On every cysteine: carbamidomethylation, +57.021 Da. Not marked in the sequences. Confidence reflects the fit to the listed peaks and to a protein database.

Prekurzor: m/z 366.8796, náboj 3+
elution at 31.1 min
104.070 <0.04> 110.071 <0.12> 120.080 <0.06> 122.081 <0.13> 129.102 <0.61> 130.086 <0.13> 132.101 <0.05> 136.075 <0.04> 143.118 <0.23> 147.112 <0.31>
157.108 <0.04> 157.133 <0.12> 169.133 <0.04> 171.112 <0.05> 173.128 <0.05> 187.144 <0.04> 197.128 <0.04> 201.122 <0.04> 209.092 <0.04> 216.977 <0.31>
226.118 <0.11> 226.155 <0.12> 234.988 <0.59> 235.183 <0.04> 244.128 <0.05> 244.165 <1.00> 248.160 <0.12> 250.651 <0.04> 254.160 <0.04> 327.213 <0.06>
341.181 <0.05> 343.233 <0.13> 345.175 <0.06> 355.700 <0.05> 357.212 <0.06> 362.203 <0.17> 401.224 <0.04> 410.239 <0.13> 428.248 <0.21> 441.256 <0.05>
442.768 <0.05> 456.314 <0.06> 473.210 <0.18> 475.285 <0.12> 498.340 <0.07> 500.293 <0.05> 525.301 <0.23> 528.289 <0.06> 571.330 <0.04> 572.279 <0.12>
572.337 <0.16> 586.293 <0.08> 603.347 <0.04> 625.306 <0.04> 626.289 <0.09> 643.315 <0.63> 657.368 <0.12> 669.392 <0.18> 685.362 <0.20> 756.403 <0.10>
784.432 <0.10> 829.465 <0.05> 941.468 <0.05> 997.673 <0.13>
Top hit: AVRNSDLVPK (prob. 0.99)
Elemental formula: C47H83N15O15
Precursor mass error: -2.1 ppm
Cleavages seen: 8 of 9
Measured neutral mass: 1097.617 Da
Peak identities: 129.102: y_1-H2O | 130.086: y_1-NH3 | 143.118: a_2 | 147.112: y_1 | 171.112: b_2 | 226.155: y_2-H2O | 244.165: y_2 | 327.213: b_3 | 343.233: y_3 | 441.256: b_4 | 456.314: y_4 | 473.210: int RNSD | 500.293: a_5 | 528.289: b_5 | 625.306: b_6-H2O | 626.289: b_6-NH3 | 643.315: b_6 | 756.403: b_7

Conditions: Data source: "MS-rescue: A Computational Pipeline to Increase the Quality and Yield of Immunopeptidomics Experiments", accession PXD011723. The sample material stems from Homo sapiens. These peptides were analyzed without prior protease digestion. For these measurements the instrument was Orbitrap Fusion Lumos.